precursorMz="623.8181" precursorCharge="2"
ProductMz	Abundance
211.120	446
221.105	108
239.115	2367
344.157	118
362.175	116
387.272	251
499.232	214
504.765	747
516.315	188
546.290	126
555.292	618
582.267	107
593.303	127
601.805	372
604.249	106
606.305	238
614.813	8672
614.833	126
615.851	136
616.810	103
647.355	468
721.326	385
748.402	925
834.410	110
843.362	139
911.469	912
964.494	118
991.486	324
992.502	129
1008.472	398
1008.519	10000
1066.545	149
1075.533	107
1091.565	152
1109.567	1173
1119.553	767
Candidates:
1. HTPYTMEVIR (99%)
Theoretical neutral mass: 1245.6176 Da
Precursor mass error: +3.2 ppm
Backbone bonds with an ion: 7 of 9
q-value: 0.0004
Measured neutral mass: 1245.622 Da
Residues the ladder does not order: V8-R10
Labelled peaks: 211.120 a2, 221.105 b2-H2O, 239.115 b2, 362.175 int(TPY), 387.272 y3, 499.232 b4, 504.765 y8²⁺, 516.315 y4, 555.292 y9²⁺, 582.267 b5-H2O, 614.813 prec-H2O²⁺, 647.355 y5, 721.326 int(PYTMEV), 748.402 y6, 911.469 y7, 991.486 y8-NH3, 1008.519 y8, 1091.565 y9-H2O, 1109.567 y9

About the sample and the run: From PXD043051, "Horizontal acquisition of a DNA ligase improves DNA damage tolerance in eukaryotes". The sample analysed here came from Adineta vaga. Sample conditions: material: whole animal soluble protein extract. The digest was prepared with trypsin. The spectra were recorded on timsTOF Pro.